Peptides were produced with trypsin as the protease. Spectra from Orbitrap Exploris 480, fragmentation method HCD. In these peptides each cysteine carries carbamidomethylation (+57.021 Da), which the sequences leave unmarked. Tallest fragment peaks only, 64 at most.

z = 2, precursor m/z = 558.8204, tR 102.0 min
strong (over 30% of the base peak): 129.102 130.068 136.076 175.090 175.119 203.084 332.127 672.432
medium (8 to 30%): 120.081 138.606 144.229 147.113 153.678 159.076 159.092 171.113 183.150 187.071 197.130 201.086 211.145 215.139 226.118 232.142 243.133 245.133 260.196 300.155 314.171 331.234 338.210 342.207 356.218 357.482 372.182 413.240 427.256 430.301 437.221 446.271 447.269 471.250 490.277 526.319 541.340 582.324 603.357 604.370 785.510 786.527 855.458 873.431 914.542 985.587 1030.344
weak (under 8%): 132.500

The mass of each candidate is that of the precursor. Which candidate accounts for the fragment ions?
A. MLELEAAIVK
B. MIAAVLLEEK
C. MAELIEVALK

C. b and y ion matches: 4 for A, 3 for B and 10 for C.

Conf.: 0.99
Assigned peaks:
175.090 a_2
203.084 b_2
129.102 y_1-H2O
672.432 y_6
332.127 b_3
985.587 y_9
147.113 y_1
914.542 y_8
356.218 internal-ELI
331.234 y_3
430.301 y_4
785.510 y_7
260.196 y_2
413.240 internal-IEVA
300.155 internal-EVA
314.171 internal-AEL
427.256 internal-AELI
541.340 y_5-H2O